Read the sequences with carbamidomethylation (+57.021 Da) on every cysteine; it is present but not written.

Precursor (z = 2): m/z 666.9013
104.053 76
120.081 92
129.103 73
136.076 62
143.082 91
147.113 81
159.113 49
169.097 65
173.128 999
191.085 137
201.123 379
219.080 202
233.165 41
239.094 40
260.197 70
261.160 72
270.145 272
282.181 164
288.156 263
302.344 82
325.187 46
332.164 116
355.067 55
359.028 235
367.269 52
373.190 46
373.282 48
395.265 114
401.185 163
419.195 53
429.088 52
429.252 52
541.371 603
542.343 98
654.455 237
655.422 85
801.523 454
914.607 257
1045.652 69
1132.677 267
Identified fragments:
- y1 +K, 147.113
- y2 +L, 260.197
- y3 +L, 373.282
- y5 +PA, 541.371
- y6 +L, 654.455
- y7 +F, 801.523
- y8 +L, 914.607
- y9 +M, 1045.652
- y10 +S, 1132.677
- b2 +SI, 201.123
- b3 +S, 288.156
- b4 +M, 419.195
- y1-H2O, 129.103
- b3-H2O, 270.145
- b4-H2O, 401.185
- a2, 173.128
- int PA, 169.097
- int SM-CO, 191.085
- int SM, 219.080
- int LF-CO, 233.165
- int LF, 261.160
- int LPA, 282.181
- int ISM, 332.164
- int LPAL, 395.265
- int FLPA, 429.252
- imm(M), 104.053
- imm(F), 120.081
Candidate: SISMLFLPALLK (0.99)
Chemical formula: C64H109N13O15S
Backbone bonds with an ion: 9 of 11
Precursor neutral mass: 1331.788 Da
Order taken from the database: S1-I2, P8-A9

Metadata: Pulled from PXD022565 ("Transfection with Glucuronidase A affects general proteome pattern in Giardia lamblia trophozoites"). Derived from Giardia duodenalis assemblage B. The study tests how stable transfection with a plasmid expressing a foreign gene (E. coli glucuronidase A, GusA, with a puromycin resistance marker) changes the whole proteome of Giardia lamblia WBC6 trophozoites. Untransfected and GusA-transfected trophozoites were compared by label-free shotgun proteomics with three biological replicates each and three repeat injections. Conditions of this sample: strain: WBC6; material: trophozoites; genotype: wild type (untransfected); medium: modified TYI-S-33. Peptides were produced with trypsin as the protease. Fragmentation was carried out by HCD, with Q Exactive HF as the instrument.